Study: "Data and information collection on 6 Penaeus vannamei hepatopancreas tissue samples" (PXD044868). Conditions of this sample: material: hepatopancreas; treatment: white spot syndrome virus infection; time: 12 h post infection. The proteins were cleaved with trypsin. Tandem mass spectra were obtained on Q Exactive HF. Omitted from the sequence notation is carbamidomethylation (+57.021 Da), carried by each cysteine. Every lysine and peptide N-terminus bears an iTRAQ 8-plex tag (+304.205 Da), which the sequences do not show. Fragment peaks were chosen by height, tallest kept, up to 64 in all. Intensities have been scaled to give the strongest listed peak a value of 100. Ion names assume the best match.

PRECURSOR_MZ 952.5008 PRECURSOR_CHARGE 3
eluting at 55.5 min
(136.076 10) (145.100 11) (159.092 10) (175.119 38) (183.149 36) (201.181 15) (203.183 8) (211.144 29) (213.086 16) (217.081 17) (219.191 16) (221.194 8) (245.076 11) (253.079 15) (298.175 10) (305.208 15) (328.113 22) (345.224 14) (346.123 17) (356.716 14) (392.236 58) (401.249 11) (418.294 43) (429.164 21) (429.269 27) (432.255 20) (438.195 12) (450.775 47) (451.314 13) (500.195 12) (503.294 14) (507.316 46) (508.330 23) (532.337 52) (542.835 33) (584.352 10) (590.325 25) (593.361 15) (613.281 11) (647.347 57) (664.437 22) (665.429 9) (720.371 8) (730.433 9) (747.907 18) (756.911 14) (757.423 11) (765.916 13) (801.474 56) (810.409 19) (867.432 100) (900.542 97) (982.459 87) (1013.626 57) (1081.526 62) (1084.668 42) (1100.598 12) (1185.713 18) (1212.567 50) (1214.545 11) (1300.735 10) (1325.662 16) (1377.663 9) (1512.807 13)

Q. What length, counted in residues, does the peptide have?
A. Residue count: 25.

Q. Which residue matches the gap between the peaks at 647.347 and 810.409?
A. The distance between the peaks is 163.062, which fits the residue mass of tyrosine (Y), 163.063.

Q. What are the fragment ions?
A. 136.076 [Imm-Y] | 175.119 [y1] | 217.081 [int TD] | 245.076 [int DE] | 328.113 [int TDE-H2O] | 345.224 [y3] | 346.123 [int TDE] | 418.294 [b1] | 432.255 [y4] | 503.294 [y5] | 532.337 [b2] | 590.325 [y6] | 647.347 [y7] | 730.433 [b4] | 801.474 [b5] | 810.409 [y8] | 867.432 [y9] | 900.542 [b6] | 982.459 [y10] | 1013.626 [b7] | 1081.526 [y11] | 1084.668 [b8] | 1185.713 [b9] | 1212.567 [y12] | 1300.735 [b10] | 1325.662 [y13] | 1512.807 [b12-H2O]

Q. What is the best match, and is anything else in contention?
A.
1. LNPTAVLATDETLMVDGYGSASGIR, 0.99